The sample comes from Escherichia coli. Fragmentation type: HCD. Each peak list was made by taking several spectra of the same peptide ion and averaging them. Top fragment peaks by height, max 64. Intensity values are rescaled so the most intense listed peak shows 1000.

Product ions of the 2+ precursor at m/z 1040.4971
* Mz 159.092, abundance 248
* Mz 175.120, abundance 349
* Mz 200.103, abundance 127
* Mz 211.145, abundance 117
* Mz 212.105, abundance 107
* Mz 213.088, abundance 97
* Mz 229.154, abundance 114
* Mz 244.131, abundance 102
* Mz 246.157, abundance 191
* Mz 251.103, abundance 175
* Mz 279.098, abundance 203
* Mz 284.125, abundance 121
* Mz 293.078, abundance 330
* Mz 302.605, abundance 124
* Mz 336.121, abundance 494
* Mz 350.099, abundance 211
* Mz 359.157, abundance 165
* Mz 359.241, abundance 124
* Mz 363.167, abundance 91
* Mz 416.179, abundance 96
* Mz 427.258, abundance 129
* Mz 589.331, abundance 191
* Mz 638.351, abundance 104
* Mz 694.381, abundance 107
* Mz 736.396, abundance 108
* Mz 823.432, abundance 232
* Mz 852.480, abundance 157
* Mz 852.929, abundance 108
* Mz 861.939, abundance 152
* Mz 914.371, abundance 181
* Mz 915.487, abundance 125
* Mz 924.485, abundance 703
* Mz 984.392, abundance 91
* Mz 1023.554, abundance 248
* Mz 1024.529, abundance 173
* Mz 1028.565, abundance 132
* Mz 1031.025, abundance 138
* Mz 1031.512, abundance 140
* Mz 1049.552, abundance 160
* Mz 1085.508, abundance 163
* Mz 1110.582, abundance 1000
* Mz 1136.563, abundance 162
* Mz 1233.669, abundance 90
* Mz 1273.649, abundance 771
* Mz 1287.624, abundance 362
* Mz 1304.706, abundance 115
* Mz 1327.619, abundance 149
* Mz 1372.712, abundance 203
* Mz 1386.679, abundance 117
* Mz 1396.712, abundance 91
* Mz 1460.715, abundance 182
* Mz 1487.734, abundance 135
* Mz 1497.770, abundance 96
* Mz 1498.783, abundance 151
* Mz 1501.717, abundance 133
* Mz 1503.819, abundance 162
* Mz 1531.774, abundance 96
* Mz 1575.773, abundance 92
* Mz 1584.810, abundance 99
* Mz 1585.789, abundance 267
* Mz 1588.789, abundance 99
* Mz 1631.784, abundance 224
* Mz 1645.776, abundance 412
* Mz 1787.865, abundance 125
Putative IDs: {"DYGVGS(me)DVYSVTSFTELAR": 0.99}
PTMs: methylation on S6; Matched intensity: 42%; Cleavages seen: 15 of 18; From protein: Pyruvate dehydrogenase E1 component (aceE, P0AFG8); Position in protein: 749-767
Peak identities:
mz,ion
175.120,y1
246.157,y2
251.103,a2
279.098,b2
336.121,b3
359.241,y3
589.331,y5
736.396,y6
823.432,y7
924.485,y8
1023.554,y9
1110.582,y10
1273.649,y11
1372.712,y12
1487.734,y13
1588.789,y14